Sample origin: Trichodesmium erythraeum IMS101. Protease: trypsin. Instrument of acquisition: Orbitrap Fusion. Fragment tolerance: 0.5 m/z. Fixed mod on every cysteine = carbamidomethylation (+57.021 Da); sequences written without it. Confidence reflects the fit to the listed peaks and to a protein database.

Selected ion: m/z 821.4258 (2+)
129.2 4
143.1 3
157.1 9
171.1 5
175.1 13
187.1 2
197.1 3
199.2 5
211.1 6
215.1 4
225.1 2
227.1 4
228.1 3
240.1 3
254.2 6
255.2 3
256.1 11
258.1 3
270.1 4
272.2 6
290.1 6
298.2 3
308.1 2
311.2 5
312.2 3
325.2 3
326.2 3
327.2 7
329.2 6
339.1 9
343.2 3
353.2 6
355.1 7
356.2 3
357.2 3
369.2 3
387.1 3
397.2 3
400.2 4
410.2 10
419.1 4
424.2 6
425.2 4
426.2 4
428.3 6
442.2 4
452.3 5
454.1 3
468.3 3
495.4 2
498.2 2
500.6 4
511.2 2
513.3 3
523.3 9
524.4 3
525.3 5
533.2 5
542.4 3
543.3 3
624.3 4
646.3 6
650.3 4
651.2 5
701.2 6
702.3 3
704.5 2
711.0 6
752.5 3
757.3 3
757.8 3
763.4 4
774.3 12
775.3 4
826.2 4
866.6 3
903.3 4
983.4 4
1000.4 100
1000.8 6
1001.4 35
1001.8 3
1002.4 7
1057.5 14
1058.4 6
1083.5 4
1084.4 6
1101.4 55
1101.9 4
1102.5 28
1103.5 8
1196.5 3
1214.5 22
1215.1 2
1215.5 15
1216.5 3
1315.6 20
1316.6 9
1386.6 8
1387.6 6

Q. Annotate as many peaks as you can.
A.
- b2, 157.1
- y1, 175.1
- b3, 256.1
- y2-H2O, 272.2
- y2, 290.1
- b4, 327.2
- a5, 400.2
- b5-H2O, 410.2
- y3, 419.1
- b5, 428.3
- a6, 513.3
- b6-H2O, 523.3
- b6-H2O iso1, 524.4
- y4, 533.2
- b7-H2O, 624.3
- y5, 646.3
- y6-NH3, 757.3
- y6, 774.3
- y6 iso1, 775.3
- y7, 903.3
- y8-NH3, 983.4
- y8, 1000.4
- y9-H2O, 1083.5
- y9-NH3, 1084.4
- y9, 1101.4
- y10-H2O, 1196.5
- y10, 1214.5
- y11, 1315.6
- y11 iso1, 1316.6
- y12, 1386.6
- y12 iso1, 1387.6

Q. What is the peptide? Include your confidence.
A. GVVATLTPEQLNEDR 0.99

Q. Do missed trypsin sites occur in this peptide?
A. Zero missed sites.

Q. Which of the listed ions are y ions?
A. y1, y2, y3, y4, y5, y6, y7, y8, y9, y10, y11 and y12.

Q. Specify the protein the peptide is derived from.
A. Band 7 protein (Tery_0314, Q119N4), residues 174 to 188.